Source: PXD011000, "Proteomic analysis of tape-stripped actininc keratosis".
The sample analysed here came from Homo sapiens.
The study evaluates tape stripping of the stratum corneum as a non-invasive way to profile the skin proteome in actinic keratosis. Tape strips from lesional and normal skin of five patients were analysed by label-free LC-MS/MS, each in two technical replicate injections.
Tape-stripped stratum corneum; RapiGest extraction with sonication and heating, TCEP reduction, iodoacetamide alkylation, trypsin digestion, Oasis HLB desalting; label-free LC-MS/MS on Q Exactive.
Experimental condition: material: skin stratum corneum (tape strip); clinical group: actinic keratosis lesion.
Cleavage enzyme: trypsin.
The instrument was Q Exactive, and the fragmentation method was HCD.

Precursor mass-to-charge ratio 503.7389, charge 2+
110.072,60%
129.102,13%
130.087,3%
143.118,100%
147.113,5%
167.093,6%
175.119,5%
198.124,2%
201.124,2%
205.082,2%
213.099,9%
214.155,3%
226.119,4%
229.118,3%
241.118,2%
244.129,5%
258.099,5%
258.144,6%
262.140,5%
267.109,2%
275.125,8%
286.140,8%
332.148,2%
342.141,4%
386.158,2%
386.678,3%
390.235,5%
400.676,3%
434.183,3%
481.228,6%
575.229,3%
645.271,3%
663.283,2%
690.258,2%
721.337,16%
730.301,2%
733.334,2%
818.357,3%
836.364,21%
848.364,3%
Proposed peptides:
1. [+57.0215]-LDSEDKDK (confidence 0.90)
Chemical formula: C40H67N11O19
Calculated mass: 1005.4615 Da
Precursor error: +1.8 ppm
Bond coverage: 5 of 7
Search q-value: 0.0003
Order taken from the database: S3-D5
Annotation:
110.072,60% none
129.102,13% y1-H2O
130.087,3% y1-NH3
143.118,100% a1
147.113,5% y1
167.093,6% none
175.119,5% none
198.124,2% none
201.124,2% none
205.082,2% none
213.099,9% none
214.155,3% none
226.119,4% none
229.118,3% none
241.118,2% none
244.129,5% y2-H2O
258.099,5% none
258.144,6% a2
262.140,5% y2
267.109,2% none
275.125,8% none
286.140,8% b2
332.148,2% none
342.141,4% none
386.158,2% none
386.678,3% none
390.235,5% y3
400.676,3% none
434.183,3% none
481.228,6% none
575.229,3% none
645.271,3% none
663.283,2% none
690.258,2% none
721.337,16% y6
730.301,2% none
733.334,2% none
818.357,3% y7-H2O
836.364,21% y7
848.364,3% none